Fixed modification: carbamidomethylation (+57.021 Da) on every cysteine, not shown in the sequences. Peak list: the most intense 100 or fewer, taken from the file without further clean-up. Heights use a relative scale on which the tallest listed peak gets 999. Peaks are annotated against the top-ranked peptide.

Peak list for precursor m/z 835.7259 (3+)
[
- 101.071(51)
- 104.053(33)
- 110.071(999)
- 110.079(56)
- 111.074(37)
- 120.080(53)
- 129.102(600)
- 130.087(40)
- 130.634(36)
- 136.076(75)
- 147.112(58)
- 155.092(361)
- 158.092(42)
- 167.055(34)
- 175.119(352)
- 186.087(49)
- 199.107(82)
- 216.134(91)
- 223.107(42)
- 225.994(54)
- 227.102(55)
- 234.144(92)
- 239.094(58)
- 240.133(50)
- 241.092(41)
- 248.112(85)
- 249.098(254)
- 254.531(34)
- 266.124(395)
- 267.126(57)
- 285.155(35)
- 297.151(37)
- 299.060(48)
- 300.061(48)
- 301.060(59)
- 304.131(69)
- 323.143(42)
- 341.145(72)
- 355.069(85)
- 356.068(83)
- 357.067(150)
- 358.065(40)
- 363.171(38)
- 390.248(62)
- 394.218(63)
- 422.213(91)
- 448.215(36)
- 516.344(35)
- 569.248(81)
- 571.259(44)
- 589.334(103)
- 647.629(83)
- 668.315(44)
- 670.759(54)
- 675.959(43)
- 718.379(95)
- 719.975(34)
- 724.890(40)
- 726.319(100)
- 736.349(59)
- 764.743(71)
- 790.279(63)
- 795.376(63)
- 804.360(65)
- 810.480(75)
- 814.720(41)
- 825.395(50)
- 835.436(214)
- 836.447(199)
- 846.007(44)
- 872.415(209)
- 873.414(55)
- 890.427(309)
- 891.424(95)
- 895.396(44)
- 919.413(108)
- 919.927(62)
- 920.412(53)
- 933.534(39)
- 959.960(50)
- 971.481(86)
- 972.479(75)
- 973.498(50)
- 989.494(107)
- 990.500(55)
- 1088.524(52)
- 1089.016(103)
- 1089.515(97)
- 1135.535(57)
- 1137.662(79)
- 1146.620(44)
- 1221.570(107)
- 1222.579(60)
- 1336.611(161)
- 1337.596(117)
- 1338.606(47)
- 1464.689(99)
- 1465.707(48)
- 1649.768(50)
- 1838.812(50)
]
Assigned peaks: 175.119 -> y1+ +R; 390.248 -> y3+ +SK; 589.334 -> y5+ +AQ; 718.379 -> y6+ +E; 890.427 -> y8+ +GD; 989.494 -> y9+ +V; 1221.570 -> y11+ +S[Dehydrated]Y; 1336.611 -> y12+ +D; 1464.689 -> y13+ +K; 1649.768 -> y15+ +GQ; 825.395 -> y15++; 919.413 -> y17++ +GM; 266.124 -> b2+ +HQ; 323.143 -> b3+ +G; 422.213 -> b4+ +V; 569.248 -> b5+ +M[Oxidation]; 668.315 -> b6+ +V; 363.171 -> b7++ +G; 158.092 -> y1-NH3+; 872.415 -> y8-H2O+; 971.481 -> y9-H2O+; 1135.535 -> y10-NH3+; 959.960 -> y18-H2O++; 248.112 -> b2-H2O+; 249.098 -> b2-NH3+; 895.396 -> b9-H2O+; 394.218 -> a4+; 186.087 -> internal QG; 216.134 -> internal SK; 285.155 -> internal QGV; 304.131 -> internal GVM[Oxidation]; 101.071 -> imm. Q; 104.053 -> imm. M; 110.071 -> imm. H; 136.076 -> imm. Y; 111.074 -> imm. H isotope; 267.126 -> b2+ isotope; 873.414 -> y8-H2O+ isotope; 891.424 -> y8+ isotope; 972.479 -> y9-H2O+ isotope; 990.500 -> y9+ isotope; 1222.579 -> y11+ isotope
Possible peptides:
#1 HQGVM[Oxidation]VGMGQKDS[Dehydrated]YVGDEAQSKR: 60%
#2 HQGVM[Oxidation]VGMGQKD[Dehydrated]SYVGDEAQSKR: 20%
#3 HQGVM[Oxidation]VGMGQKDSYVGD[Dehydrated]EAQSKR: 10%

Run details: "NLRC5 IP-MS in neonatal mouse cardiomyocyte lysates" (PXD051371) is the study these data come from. Derived from Mus musculus. The peptides result from digestion with trypsin. Spectra were acquired by HCD fragmentation; the instrument was Q Exactive HF.